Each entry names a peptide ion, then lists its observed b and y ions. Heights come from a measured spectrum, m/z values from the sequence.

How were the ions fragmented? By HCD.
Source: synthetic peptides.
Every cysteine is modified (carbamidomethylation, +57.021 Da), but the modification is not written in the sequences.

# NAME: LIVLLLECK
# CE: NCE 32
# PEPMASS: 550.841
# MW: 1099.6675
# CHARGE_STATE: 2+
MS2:
874.51,999 = y7
227.18,973 = b2
662.35,552 = y5
775.44,521 = y6
307.14,437 = y2
326.24,432 = b3
549.27,395 = y4
436.19,229 = y3
439.33,133 = b4
987.59,65 = y8
147.11,33 = y1
552.41,27 = b5
331.68,11 = y5++
437.76,10 = y7++
388.22,8 = y6++
665.50,4 = b6
494.30,2 = y8++
$$$$

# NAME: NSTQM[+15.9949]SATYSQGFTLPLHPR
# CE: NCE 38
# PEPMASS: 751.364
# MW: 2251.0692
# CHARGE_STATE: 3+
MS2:
619.37,999 = y5
272.17,399 = y2
833.50,377 = y7
1037.59,365 = y9
175.12,242 = y1
732.45,215 = y6
409.23,132 = y3
310.19,123 = y5++
980.57,113 = y8
202.08,111 = b2
1252.68,104 = y11
522.31,67 = y4
303.13,30 = b3
1165.65,25 = y10
1415.74,22 = y12
205.12,21 = y3++
$$$$

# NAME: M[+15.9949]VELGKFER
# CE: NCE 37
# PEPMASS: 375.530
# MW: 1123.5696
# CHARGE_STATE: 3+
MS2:
451.23,999 = y3
175.12,595 = y1
636.35,435 = y5
304.16,395 = y2
318.68,115 = y5++
579.32,112 = y4
749.43,104 = y6
375.22,54 = y6++
226.12,54 = y3++
290.17,46 = y4++
247.11,31 = b2
376.15,25 = b3
878.47,14 = y7
439.74,5 = y7++
$$$$

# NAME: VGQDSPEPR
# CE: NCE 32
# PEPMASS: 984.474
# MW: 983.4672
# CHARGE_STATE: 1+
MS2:
585.30,999 = y5
272.17,670 = y2
498.27,97 = y4
713.31,69 = b7
175.12,47 = y1
$$$$

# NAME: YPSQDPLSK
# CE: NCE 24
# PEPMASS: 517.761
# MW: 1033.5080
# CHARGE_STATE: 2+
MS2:
436.23,999 = y8++
444.28,453 = y4
774.40,403 = y7
591.24,369 = b5
261.12,168 = b2
871.45,163 = y8
234.14,71 = y2
387.70,66 = y7++
559.31,53 = y5
687.37,47 = y6
801.38,44 = b7
147.11,43 = y1
888.41,26 = b8
348.16,24 = b3
476.21,17 = b4
$$$$

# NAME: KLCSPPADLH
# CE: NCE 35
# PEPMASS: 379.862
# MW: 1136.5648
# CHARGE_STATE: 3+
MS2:
156.08,999 = y1
489.25,123 = b4
269.16,119 = y2
552.28,87 = y5
455.22,55 = y4
384.19,36 = y3
402.22,25 = b3
242.19,22 = b2
325.17,14 = y6++
276.64,13 = y5++
586.30,10 = b5
$$$$

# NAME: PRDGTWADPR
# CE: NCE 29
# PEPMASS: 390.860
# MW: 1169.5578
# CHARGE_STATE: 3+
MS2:
272.17,999 = y2
527.26,184 = b5
175.12,139 = y1
458.24,60 = y4
254.16,59 = b2
713.34,50 = b6
426.21,32 = b4
357.17,32 = b6++
644.32,25 = y5
387.20,22 = y3
369.19,10 = b3
784.37,8 = b7
392.69,6 = b7++
136.59,5 = y2++
$$$$

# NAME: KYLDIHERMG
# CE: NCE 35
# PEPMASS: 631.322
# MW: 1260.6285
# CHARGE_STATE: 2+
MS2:
970.48,999 = y8
742.37,993 = y6
629.28,865 = y5
857.39,817 = y7
1133.54,639 = y9
363.18,503 = y3
492.22,415 = y4
485.74,301 = y8++
292.17,284 = b2
520.28,222 = b4
567.27,198 = y9++
405.25,194 = b3
315.14,188 = y5++
371.69,172 = y6++
429.20,162 = y7++
528.29,66 = b8++
207.08,51 = y2
633.36,43 = b5
770.42,43 = b6
899.46,21 = b7
593.81,20 = b9++
450.23,11 = b7++
$$$$

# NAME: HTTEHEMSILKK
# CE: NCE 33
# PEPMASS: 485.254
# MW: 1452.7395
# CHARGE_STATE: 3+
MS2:
147.11,999 = y1
368.16,954 = b6++
303.64,733 = b5++
477.19,728 = b8++
275.21,366 = y2
719.45,338 = y6
588.41,313 = y5
658.85,287 = y11++
606.26,284 = b5
239.11,280 = b2
433.68,254 = b7++
848.49,201 = y7
654.32,181 = b11++
493.28,167 = y8++
388.29,166 = y3
735.31,116 = b6
608.32,110 = y10++
953.38,85 = b8
533.73,70 = b9++
1179.55,65 = b10
501.38,62 = y4
1066.46,59 = b9
985.55,42 = y8
866.35,39 = b7
557.80,37 = y9++
$$$$

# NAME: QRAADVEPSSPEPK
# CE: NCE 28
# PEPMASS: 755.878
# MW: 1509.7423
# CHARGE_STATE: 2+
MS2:
244.17,999 = y2
1267.59,727 = b12
741.38,381 = y7
542.27,356 = b5
770.38,304 = b7
470.26,286 = y4
969.49,262 = y9
1041.50,223 = b10
1226.59,75 = y12
557.29,69 = y5
954.46,58 = b9
147.11,51 = y1
641.34,50 = b6
870.42,40 = y8
1382.69,36 = y13
$$$$